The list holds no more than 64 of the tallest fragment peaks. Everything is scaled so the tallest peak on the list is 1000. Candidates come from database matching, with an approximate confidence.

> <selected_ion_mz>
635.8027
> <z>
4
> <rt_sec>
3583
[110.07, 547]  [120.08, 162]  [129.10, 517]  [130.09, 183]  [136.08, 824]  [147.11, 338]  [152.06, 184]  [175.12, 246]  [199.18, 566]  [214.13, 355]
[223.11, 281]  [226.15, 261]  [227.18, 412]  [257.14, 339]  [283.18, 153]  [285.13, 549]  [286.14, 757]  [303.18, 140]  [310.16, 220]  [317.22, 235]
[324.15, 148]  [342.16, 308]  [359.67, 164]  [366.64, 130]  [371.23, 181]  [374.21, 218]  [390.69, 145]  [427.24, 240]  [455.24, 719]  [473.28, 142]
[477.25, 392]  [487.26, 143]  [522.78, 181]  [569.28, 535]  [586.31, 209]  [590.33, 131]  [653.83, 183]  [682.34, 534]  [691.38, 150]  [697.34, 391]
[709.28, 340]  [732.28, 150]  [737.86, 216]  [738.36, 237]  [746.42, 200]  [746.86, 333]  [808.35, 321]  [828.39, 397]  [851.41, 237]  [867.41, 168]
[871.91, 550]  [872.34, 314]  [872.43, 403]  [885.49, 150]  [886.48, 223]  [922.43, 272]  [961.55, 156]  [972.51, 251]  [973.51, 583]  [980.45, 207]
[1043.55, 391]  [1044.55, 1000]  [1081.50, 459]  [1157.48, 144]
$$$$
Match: HFGINQTSYEGPKTEC(cam)TLC(cam)GIK (confidence 0.99)
Calculated mass: 2539.1835 Da
Bonds covered: 18 of 21
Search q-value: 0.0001
Source protein: Zinc finger homeobox protein 3 (Zfhx3, Q61329)
Position in protein: 3019-3040
Organism: Mus musculus
Measured neutral mass: 2539.182 Da
What each peak is:
147.11,y1
317.22,y3
477.25,y4
590.33,y5
691.38,y6
851.41,y7
980.45,y8
1081.50,y9
653.83,y11²⁺
682.34,y12²⁺
746.86,y13²⁺
828.39,y14²⁺
871.91,y15²⁺
922.43,y16²⁺
285.13,b2
342.16,b3
455.24,b4
569.28,b5
697.34,b6
129.10,y1-H2O
130.09,y1-NH3
737.86,y13-H2O²⁺
324.15,b3-H2O
390.69,b7-H2O²⁺
867.41,b8-H2O
257.14,a2
427.24,a4
226.15,int(PK)
283.18,int(GPK)
110.07,H immonium
120.08,F immonium
136.08,Y immonium
738.36,y13-H2O²⁺ M+1
Probably co-isolated: LGDLYEEEM(ox)R, charge 2, m/z 635.78; its peaks: y1 175.12, b3 286.14, y5 709.28, y6 872.34, y9 1157.48

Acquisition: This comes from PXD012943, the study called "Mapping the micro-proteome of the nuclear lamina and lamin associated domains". Organism: Mus musculus. The digestion used trypsin. Note that the data were acquired on LTQ Orbitrap with HCD fragmentation.